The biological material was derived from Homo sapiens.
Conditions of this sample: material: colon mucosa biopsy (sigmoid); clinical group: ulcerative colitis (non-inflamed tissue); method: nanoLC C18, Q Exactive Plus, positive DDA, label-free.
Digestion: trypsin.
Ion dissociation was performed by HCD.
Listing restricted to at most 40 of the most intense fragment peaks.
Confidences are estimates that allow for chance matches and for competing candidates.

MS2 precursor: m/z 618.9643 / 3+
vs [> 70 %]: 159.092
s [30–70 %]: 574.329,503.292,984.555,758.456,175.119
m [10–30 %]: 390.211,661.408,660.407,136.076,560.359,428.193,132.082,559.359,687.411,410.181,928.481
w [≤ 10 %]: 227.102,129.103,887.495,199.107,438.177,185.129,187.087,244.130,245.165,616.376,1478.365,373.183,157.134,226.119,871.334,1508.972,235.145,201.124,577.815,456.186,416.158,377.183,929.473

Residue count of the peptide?
17 residues.

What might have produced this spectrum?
{"(pyro)-QGTWGGDWPEALAISQR": "almost certain"}

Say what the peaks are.
157.13 (internal AL-28); 159.09 (W immonium); 175.12 (y(1)); 185.13 (internal AL); 199.11 (internal PE-28); 201.12 (internal IS); 227.10 (internal PE); 373.18 (y(3)-17); 390.21 (y(3)); 416.16 (internal WGGD); 428.19 (a(4)); 438.18 (b(4)-18); 456.19 (b(4)); 503.29 (y(4)); 574.33 (y(5)); 687.41 (y(6)); 758.46 (y(7)); 871.33 (b(8)); 887.50 (y(8)); 984.56 (y(9))